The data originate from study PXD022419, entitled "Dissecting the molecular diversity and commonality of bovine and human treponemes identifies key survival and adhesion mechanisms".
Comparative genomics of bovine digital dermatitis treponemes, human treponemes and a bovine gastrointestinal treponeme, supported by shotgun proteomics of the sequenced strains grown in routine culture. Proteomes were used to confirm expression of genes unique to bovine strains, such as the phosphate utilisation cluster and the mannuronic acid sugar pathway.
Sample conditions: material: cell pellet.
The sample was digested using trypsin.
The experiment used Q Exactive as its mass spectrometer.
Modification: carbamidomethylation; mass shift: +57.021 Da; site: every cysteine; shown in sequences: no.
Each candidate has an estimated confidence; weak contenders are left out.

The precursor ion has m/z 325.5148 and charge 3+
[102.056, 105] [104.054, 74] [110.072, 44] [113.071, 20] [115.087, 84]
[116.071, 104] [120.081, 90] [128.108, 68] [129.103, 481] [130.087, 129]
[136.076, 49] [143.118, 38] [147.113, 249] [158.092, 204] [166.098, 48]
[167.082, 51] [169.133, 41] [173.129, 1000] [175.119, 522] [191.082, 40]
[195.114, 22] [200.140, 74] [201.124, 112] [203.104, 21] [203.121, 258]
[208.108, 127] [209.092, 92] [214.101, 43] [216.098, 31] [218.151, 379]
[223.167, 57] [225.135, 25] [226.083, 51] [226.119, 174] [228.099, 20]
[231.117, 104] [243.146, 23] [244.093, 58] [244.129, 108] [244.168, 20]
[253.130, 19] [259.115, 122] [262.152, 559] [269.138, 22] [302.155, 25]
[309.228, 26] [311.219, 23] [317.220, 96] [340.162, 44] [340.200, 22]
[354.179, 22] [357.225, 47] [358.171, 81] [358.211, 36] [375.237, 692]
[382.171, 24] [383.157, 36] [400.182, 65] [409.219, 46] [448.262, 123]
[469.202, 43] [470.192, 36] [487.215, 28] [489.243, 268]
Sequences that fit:
1. DKNELLSR	99%
Formula: C40H71N13O15
Error: +3.4 ppm
Intensity explained: 35%
Protein match: D-alanine--D-alanine ligase (ddl, A0A0B7GXS3)
Location: 201-208
Residues the ladder does not order: D1-K2
Fragment ions: 102.056: immonium E, 158.092: y1-NH3, 175.119: y1, 226.119: b2-H2O, 244.129: b2, 262.152: y2, 340.162: b3-H2O, 357.225: y3-H2O, 358.171: b3, 358.211: y3-NH3, 375.237: y3, 469.202: b4-H2O, 470.192: b4-NH3, 487.215: b4